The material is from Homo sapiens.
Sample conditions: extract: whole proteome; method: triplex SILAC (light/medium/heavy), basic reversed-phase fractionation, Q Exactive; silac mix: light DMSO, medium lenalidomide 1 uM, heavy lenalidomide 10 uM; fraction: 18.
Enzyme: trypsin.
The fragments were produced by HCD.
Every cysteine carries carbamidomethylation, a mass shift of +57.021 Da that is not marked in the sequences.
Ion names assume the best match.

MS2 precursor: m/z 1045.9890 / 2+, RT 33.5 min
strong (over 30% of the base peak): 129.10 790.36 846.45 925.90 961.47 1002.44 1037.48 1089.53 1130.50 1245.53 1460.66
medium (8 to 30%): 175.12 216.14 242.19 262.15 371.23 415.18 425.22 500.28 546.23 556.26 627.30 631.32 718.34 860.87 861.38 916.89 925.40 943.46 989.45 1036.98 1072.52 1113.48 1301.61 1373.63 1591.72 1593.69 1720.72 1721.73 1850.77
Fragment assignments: y1 (175.12), y2 (262.15), y3 (425.22), y4 (556.26), y5 (627.30), y6 (790.36), y8 (1002.44), y9 (1130.50), y10 (1245.53), y11 (1373.63), y12 (1460.66), y13 (1591.72), y14 (1720.72), y14++ (860.87), y15++ (925.40), y16++ (989.45), b2 (242.19), b3 (371.23), b4 (500.28), b5 (631.32), b6 (718.34), b7 (846.45), b8 (961.47), b9 (1089.53), b11 (1301.61), y9-NH3 (1113.48), y15-NH3++ (916.89), b8-H2O (943.46), b9-NH3 (1072.52), parent-H2O++ (1036.98), parent-NH3++ (1037.48), SK internal (216.14), y14++ isotope (861.38), y15++ isotope (925.90), y14 isotope (1721.73)
First choice: IKEEMSKDQPDYAMYSR
Certainty: 0.99
Share of listed intensity explained: 90%
Cleavages seen: 15 of 16
Organism: Homo sapiens
Observed mass: 2089.963 Da
Residues the ladder does not order: P10-D11